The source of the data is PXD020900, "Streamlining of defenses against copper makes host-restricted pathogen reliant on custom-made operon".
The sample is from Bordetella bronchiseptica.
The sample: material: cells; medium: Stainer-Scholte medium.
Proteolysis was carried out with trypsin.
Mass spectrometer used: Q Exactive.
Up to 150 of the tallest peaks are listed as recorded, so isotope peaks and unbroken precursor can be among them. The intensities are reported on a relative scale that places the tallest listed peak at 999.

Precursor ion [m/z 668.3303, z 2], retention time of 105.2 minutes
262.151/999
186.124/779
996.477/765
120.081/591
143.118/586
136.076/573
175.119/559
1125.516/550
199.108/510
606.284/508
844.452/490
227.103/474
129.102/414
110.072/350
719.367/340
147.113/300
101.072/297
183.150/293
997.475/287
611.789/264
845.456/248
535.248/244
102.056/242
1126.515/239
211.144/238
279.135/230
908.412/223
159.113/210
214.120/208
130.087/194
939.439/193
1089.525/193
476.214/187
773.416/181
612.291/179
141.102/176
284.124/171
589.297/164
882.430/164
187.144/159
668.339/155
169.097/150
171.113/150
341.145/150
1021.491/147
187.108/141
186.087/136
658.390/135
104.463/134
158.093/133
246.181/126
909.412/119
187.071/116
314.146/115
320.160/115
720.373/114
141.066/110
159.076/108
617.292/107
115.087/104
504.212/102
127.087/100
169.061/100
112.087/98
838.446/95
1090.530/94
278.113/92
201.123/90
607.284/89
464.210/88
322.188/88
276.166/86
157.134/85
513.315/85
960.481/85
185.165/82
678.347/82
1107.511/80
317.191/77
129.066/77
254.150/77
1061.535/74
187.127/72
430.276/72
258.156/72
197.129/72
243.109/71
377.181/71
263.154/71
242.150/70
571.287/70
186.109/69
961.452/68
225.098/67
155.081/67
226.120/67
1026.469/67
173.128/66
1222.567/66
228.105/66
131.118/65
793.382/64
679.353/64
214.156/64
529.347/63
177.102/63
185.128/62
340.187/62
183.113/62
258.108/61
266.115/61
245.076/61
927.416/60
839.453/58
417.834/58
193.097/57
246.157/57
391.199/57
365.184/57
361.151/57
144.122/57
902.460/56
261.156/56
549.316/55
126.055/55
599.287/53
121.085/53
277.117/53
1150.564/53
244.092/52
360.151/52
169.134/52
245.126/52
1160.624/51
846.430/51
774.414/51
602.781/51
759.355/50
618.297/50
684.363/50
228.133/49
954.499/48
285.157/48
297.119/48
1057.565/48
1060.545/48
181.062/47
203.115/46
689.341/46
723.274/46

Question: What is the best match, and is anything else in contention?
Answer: LPEGGYLAASDSR
Certainty: 99%

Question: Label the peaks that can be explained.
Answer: 175.119 (y1 +R), 262.151 (y2 +S), 377.181 (y3 +D), 464.210 (y4 +S), 535.248 (y5 +A), 606.284 (y6 +A), 719.367 (y7 +L), 882.430 (y8 +Y), 996.477 (y10 +GG), 1125.516 (y11 +E), 1222.567 (y12 +P), 611.789 (y12^2+), 211.144 (b2 +LP), 340.187 (b3 +E), 617.292 (b6 +GGY), 158.093 (y1-NH3), 245.126 (y2-NH3), 360.151 (y3-NH3), 1107.511 (y11-H2O), 602.781 (y12-H2O^2+), 599.287 (b6-H2O), 183.150 (a2), 589.297 (a6), 244.092 (int. EGG), 266.115 (int. PEG-H2O), 278.113 (int. GGY), 284.124 (int. PEG), 341.145 (int. PEGG), 391.199 (int. GGYL), 504.212 (int. PEGGY), 102.056 (Imm-E), 112.087 (Imm-R-NH3), 136.076 (Imm-Y), 263.154 (y2 isotope), 607.284 (y6 isotope), 612.291 (y12^2+ isotope), 618.297 (b6 isotope), 720.373 (y7 isotope), 997.475 (y10 isotope), 1126.515 (y11 isotope)

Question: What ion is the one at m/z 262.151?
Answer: m/z 262.151, ion y2, the last 2 residues (SR), charge 1+.

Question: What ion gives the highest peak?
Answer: The peak at m/z 262.151 is the ion y2, which here means the last 2 residues (SR), charge 1+.